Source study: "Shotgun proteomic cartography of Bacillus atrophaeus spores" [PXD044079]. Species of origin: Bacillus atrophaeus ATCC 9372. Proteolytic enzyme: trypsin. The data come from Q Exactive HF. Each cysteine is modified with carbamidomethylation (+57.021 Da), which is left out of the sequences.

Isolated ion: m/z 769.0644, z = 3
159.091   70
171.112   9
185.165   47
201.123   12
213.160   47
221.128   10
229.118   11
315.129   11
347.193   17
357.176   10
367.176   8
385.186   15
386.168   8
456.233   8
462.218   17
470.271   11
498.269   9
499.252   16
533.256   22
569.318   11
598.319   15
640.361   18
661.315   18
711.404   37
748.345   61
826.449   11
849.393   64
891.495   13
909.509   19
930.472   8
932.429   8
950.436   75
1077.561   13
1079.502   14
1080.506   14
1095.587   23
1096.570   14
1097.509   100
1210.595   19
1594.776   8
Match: VILDQAAPTWIFTTSQADAEK 99%
Backbone bonds with an ion: 13 of 20
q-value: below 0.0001
Protein match: Riboflavin biosynthesis protein RibD (BATR1942_09520, A0ABN3ZES1)
Neutral mass: 2304.171 Da
Order taken from the database: V1-I2, L3-A6, P8-T9, A19-K21
Annotated peaks:
y3: 347.193
y4: 462.218
y5: 533.256
y6: 661.315
y7: 748.345
y8: 849.393
y9: 950.436
y10: 1097.509
y11: 1210.595
y14: 1594.776
b2: 213.160
b6: 640.361
b7: 711.404
b9: 909.509
b10: 1095.587
y9-18: 932.429
y10-18: 1079.502
b9-18: 891.495
b10-18: 1077.561
a2: 185.165
LD-28 internal: 201.123
LD internal: 229.118
DQA internal: 315.129
LDQ internal: 357.176
PTW-18 internal: 367.176
PTW internal: 385.186
DQAA internal: 386.168
PTWI internal: 498.269
Imm-W: 159.091
y10-18+i: 1080.506